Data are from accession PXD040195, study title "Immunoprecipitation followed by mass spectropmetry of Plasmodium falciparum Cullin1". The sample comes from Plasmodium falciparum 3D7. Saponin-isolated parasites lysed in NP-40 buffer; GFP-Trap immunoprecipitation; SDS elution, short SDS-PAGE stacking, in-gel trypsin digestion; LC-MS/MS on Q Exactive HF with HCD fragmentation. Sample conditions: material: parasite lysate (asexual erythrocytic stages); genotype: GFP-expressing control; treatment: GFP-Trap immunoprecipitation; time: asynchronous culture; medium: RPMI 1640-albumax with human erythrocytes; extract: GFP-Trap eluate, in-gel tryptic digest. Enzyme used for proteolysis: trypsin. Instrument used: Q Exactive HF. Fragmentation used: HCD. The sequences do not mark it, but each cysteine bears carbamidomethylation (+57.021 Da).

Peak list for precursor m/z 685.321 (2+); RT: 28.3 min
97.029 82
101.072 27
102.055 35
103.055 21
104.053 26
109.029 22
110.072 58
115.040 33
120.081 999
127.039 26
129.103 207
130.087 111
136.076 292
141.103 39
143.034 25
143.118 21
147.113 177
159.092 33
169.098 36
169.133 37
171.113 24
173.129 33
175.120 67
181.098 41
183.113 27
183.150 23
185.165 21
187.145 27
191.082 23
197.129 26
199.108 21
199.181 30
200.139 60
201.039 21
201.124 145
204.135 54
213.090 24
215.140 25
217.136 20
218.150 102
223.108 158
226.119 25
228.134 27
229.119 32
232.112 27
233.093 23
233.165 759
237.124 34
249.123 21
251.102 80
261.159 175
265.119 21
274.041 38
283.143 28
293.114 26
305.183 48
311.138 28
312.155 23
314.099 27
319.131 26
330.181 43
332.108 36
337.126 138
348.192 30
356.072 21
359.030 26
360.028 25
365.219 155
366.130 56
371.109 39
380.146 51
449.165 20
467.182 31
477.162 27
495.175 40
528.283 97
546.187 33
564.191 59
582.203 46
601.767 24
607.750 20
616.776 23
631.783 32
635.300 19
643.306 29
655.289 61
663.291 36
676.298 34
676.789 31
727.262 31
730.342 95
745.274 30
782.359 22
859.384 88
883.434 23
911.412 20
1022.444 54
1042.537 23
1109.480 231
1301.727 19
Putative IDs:
1) FISYESDYFAK (0.99)
Modifications: none; Calculated monoisotopic mass: 1368.6238 Da; Explained intensity: 67%; Cleavages seen: 9 of 10; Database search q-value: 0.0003; Protein: T-complex protein 1 subunit alpha (PF3D7_1132200, Q8II43); Protein positions: 158-168
Peak annotations:
- y1, 147.113
- y2, 218.150
- y3, 365.219
- y4, 528.283
- y5, 643.306
- y6, 730.342
- y7, 859.384
- y8, 1022.444
- y9, 1109.480
- b2, 261.159
- b3, 348.192
- y1-H2O, 129.103
- y1-NH3, 130.087
- y2-H2O, 200.139
- y2-NH3, 201.124
- b3-H2O, 330.181
- a2, 233.165
- int(SY-CO), 223.108
- int(SY-H2O), 233.093
- int(SY), 251.102
- int(YE-CO), 265.119
- int(YF-CO), 283.143
- int(YE), 293.114
- int(YF), 311.138
- int(ESD-H2O), 314.099
- int(ESD), 332.108
- int(SDY), 366.130
- int(SYE), 380.146
- int(YESD), 495.175
- imm E, 102.055
- imm F, 120.081
- imm Y, 136.076